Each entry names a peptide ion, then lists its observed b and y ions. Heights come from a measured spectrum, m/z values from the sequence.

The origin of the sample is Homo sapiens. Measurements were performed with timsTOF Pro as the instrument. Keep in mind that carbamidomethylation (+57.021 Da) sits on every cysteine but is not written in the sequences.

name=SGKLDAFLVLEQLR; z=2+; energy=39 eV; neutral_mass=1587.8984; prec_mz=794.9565
mz	norm. int.	annotation
386.240	937	b(4)
416.262	678	y(3)
501.267	892	b(5)
545.304	446	y(4)
572.304	740	b(6)
658.388	740	y(5)
757.457	624	y(6)
832.456	419	b(8)
870.541	375	y(7)
931.525	678	b(9)
1017.609	999	y(8)
1088.646	455	y(9)
1203.673	535	y(10)
1316.757	518	y(11)
1414.794	464	b(13)

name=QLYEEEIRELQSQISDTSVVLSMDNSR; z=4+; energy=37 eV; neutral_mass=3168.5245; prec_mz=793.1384
mz	norm. int.	annotation
376.194	350	y(3)
405.213	289	b(3)
461.227	360	y(8)²⁺
491.221	337	y(4)
510.761	315	y(9)²⁺
622.261	167	y(5)
663.298	138	b(5)
709.293	999	y(6)
716.359	418	b(11)²⁺
759.875	408	b(12)²⁺
822.377	585	y(7)
880.447	292	b(14)²⁺
905.425	180	b(7)
921.446	376	y(8)
923.963	280	b(15)²⁺
1020.514	173	y(9)
1061.526	29	b(8)
1075.516	196	b(18)²⁺
1107.546	180	y(10)
1174.584	164	b(20)²⁺
1208.594	315	y(11)
1303.653	283	b(10)
1431.711	250	b(11)
1518.743	100	b(12)

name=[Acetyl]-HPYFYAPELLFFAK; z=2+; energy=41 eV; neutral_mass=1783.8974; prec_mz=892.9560
mz	norm. int.	annotation
365.218	572	y(3)
587.261	427	b(4)
625.371	548	y(5)
750.325	999	b(5)
821.362	419	b(6)
964.550	564	y(8)
1035.587	612	y(9)
1047.457	749	b(8)
1198.651	451	y(10)
1345.719	685	y(11)
1420.694	886	b(11)
1508.782	354	y(12)

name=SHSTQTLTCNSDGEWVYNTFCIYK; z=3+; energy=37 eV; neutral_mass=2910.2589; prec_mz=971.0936
mz	norm. int.	annotation
310.176	579	y(2)
312.130	759	b(3)
413.178	460	b(4)
423.260	573	y(3)
565.748	999	b(10)²⁺
583.291	413	y(4)
642.284	240	b(6)
666.778	706	b(12)²⁺
695.289	566	b(13)²⁺
697.334	586	y(10)²⁺
730.359	673	y(5)
755.368	706	b(7)
759.810	846	b(14)²⁺
831.407	406	y(6)
852.850	653	b(15)²⁺
856.416	753	b(8)
902.384	606	b(16)²⁺
945.450	486	y(7)
948.417	340	y(15)²⁺
983.915	586	b(17)²⁺
1028.432	573	y(16)²⁺
1078.956	666	y(17)²⁺
1091.461	446	b(19)²⁺
1108.513	853	y(8)
1130.490	699	b(10)
1164.995	466	b(20)²⁺
1186.022	413	y(19)²⁺
1207.582	300	y(9)
1217.521	446	b(11)
1301.552	553	b(22)²⁺
1332.548	693	b(12)
1344.091	446	y(22)²⁺
1383.084	546	b(23)²⁺
1518.613	426	b(14)
1704.692	593	b(15)

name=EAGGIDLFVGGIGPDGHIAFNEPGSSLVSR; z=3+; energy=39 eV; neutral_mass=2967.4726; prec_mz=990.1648
mz	norm. int.	annotation
428.214	322	b(5)
543.241	341	b(6)
656.325	237	b(7)
688.862	281	y(13)²⁺
705.389	247	y(7)
757.392	177	y(14)²⁺
802.442	231	y(8)
803.393	60	b(8)
888.949	243	b(19)²⁺
891.942	408	y(17)²⁺
902.462	149	b(9)
920.453	436	y(18)²⁺
931.484	70	y(9)
959.483	487	b(10)
962.484	335	b(20)²⁺
1005.506	174	y(20)²⁺
1034.016	999	y(21)²⁺
1045.527	177	y(10)
1083.551	218	y(22)²⁺
1084.026	348	b(22)²⁺
1129.589	95	b(12)
1157.085	367	y(23)²⁺
1213.627	168	y(24)²⁺
1248.095	379	b(26)²⁺
1263.633	123	y(12)
1271.140	247	y(25)²⁺

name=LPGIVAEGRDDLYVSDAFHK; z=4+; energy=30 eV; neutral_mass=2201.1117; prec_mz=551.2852
mz	norm. int.	annotation
268.166	519	b(3)
284.172	453	y(2)
431.240	573	y(3)
480.318	353	b(5)
502.277	599	y(4)
562.291	959	b(11)²⁺
617.304	539	y(5)
618.833	646	b(12)²⁺
700.364	506	b(13)²⁺
704.336	879	y(6)
803.405	400	y(7)
826.389	553	y(14)²⁺
861.908	453	y(15)²⁺
911.442	999	y(16)²⁺
1123.574	306	b(11)
1236.658	453	b(12)

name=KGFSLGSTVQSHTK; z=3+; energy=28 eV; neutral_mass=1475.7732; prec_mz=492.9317
mz	norm. int.	annotation
333.192	367	b(3)
420.224	225	b(4)
472.251	376	y(4)
533.308	486	b(5)
590.330	999	b(6)
600.310	429	y(5)
677.362	473	b(7)
699.378	774	y(6)
778.409	367	b(8)
800.426	362	y(7)
877.478	287	b(9)
944.480	619	y(9)
1144.596	172	y(11)

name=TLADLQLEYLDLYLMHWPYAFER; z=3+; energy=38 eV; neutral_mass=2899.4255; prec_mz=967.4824
mz	norm. int.	annotation
401.203	333	b(4)
514.287	493	b(5)
642.346	618	b(6)
685.330	812	y(5)
755.430	590	b(7)
782.383	472	y(6)
884.472	347	b(8)
968.462	278	y(7)
1008.987	999	y(15)²⁺
1073.509	402	y(16)²⁺
1105.521	520	y(8)
1130.051	777	y(17)²⁺
1194.080	777	y(18)²⁺
1236.562	430	y(9)
1250.622	465	y(19)²⁺
1343.654	541	y(21)²⁺

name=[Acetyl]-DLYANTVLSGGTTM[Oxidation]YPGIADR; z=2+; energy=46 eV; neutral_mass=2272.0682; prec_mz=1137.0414
mz	norm. int.	annotation
290.146	838	y(2)
361.183	999	y(3)
628.341	999	y(6)
1019.504	97	b(9)
1076.526	935	b(10)
1234.595	967	b(12)

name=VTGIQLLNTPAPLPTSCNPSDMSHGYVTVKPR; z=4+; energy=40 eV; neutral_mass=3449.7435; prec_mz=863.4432
mz	norm. int.	annotation
272.172	999	y(2)
499.287	104	b(5)
572.317	603	y(10)²⁺
600.383	281	y(5)
612.372	525	b(6)
699.451	723	y(6)
725.456	463	b(7)
787.393	354	y(14)²⁺
839.499	297	b(8)
844.415	489	y(15)²⁺
862.515	890	y(7)
919.536	281	y(8)
924.430	489	y(16)²⁺
940.546	354	b(9)
967.946	552	y(17)²⁺
1056.595	468	y(9)
1066.996	536	y(19)²⁺
1108.636	302	b(11)
1123.538	198	y(20)²⁺
1143.627	359	y(10)
1172.065	546	y(21)²⁺
1205.689	375	b(12)
1207.583	338	y(22)²⁺
1256.110	557	y(23)²⁺
1274.667	276	y(11)
1318.773	755	b(13)

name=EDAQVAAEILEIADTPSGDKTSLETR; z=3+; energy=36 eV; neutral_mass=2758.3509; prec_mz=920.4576
mz	norm. int.	annotation
245.077	852	b(2)
316.114	382	b(3)
444.173	646	b(4)
543.241	999	b(5)
614.278	73	b(6)
685.315	448	b(7)
703.842	580	y(13)²⁺
739.360	779	y(14)²⁺
814.358	793	b(8)
834.468	588	y(7)
860.423	514	y(16)²⁺
916.965	551	y(17)²⁺
927.442	367	b(9)
973.508	749	y(18)²⁺
1038.029	970	y(19)²⁺
1073.547	478	y(20)²⁺
1109.066	962	y(21)²⁺
1158.600	573	y(22)²⁺
1190.601	169	y(11)
1353.690	330	b(13)
1406.676	397	y(13)
1477.713	367	y(14)